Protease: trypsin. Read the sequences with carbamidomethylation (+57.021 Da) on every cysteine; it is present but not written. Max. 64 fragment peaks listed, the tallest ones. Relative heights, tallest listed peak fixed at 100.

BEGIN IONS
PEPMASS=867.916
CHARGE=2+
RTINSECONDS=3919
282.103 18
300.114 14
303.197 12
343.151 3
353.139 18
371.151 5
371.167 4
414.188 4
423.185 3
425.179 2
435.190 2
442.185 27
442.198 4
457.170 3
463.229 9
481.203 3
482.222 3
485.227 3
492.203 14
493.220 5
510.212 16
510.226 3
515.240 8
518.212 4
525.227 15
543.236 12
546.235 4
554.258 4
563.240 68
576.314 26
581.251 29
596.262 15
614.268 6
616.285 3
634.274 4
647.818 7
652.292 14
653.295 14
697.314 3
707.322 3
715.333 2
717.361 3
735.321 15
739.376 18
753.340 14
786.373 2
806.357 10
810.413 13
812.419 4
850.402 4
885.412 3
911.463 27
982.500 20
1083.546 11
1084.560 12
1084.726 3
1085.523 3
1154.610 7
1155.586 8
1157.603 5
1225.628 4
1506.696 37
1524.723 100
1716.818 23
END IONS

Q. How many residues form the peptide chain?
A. Residue count: 17.

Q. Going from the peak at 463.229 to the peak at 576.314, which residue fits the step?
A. Difference 113.085, in line with leucine or isoleucine (L/I) (residue mass 113.084).

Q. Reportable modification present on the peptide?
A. Yes, modified as follows: cyclisation to pyroglutamate on the N-terminus.

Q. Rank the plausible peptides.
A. {"(pyro)-QVPDSAATATAYLCGVK": "very strong, 99%"}

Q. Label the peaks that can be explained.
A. 303.197 = y3 | 463.229 = y4 | 576.314 = y5 | 739.376 = y6 | 810.413 = y7 | 911.463 = y8 | 982.500 = y9 | 1083.546 = y10 | 1225.628 = y12 | 1524.723 = y15 | 423.185 = b4 | 510.226 = b5 | 581.251 = b6 | 652.292 = b7 | 753.340 = b8 | 647.818 = y13-H2O 2+ | 492.203 = b5-H2O | 563.240 = b6-H2O | 634.274 = b7-H2O | 735.321 = b8-H2O | 806.357 = b9-H2O | 482.222 = a5 | 371.151 = int. PDSA | 543.236 = int. PDSAAT